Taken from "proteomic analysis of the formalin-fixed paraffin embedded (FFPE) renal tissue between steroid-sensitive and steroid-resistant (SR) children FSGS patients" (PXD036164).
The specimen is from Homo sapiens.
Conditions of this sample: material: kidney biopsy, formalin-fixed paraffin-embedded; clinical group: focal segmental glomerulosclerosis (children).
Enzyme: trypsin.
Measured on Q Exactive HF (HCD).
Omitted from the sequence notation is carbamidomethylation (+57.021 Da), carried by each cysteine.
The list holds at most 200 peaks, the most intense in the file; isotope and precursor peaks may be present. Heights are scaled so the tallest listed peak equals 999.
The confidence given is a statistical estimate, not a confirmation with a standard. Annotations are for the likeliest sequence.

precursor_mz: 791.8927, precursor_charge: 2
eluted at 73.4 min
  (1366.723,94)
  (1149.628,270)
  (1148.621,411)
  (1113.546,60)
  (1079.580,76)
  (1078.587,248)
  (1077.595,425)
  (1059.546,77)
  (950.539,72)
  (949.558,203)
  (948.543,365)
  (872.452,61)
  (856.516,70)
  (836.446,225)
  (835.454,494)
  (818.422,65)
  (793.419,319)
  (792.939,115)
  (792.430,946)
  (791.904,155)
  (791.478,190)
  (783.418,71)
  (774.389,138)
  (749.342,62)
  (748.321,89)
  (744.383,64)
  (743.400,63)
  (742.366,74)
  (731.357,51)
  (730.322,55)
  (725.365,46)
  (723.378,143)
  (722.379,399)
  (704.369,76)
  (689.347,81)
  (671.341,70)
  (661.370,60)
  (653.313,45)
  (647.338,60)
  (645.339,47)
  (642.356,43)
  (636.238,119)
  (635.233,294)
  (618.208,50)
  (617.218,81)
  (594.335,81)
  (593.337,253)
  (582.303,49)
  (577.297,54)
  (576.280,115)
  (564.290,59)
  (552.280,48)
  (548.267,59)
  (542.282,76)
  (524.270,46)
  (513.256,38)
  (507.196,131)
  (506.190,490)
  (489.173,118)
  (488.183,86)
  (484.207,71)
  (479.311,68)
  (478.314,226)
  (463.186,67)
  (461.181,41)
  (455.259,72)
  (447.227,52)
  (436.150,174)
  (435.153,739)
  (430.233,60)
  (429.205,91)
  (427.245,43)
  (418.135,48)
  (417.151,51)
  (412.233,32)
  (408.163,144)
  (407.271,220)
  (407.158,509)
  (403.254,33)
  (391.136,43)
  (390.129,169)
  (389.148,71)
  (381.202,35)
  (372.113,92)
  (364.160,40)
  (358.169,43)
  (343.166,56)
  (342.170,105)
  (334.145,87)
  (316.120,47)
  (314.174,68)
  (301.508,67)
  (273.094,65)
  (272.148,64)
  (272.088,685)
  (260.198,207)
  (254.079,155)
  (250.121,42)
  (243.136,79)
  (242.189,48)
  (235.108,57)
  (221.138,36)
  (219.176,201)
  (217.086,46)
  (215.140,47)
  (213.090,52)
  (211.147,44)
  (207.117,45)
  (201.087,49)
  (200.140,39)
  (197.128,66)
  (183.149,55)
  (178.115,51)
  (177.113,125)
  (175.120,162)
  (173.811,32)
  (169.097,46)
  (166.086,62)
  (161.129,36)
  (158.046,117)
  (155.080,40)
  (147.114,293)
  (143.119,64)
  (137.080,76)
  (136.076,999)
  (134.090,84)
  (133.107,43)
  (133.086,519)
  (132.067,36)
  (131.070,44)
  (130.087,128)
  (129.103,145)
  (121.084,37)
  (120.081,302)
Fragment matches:
147.11,y1
260.20,y2
407.27,y3
478.31,y4
593.34,y5
722.38,y6
835.45,y7
948.54,y8
1077.60,y9
1148.62,y10
158.05,b1
272.09,b2
435.15,b3
506.19,b4
635.23,b5
748.32,b6
129.10,y1-H2O
130.09,y1-NH3
242.19,y2-H2O
704.37,y6-H2O
818.42,y7-NH3
647.34,y11-H2O++
254.08,b2-H2O
488.18,b4-H2O
489.17,b4-NH3
617.22,b5-H2O
618.21,b5-NH3
730.32,b6-H2O
407.16,a3
201.09,internal AE
215.14,internal EL-CO
235.11,internal YA
243.14,internal EL
314.17,internal AEL
447.23,internal DAFL
463.19,internal EDAF
120.08,Imm-F
136.08,Imm-Y
121.08,Imm-F isotope
137.08,Imm-Y isotope
273.09,b2 isotope
408.16,a3 isotope
507.20,b4 isotope
594.34,y5 isotope
636.24,b5 isotope
723.38,y6 isotope
1149.63,y10 isotope
Assignment: (+27.99)-ENYAELLEDAFLK
Probability correct: 90%
Modifications: formylation on the N-terminus
Monoisotopic mass: 1581.7563 Da
Precursor error: +9.2 ppm
Cleavages seen: 12 of 12
Taxon: Homo sapiens
Residues whose order the peaks leave open: none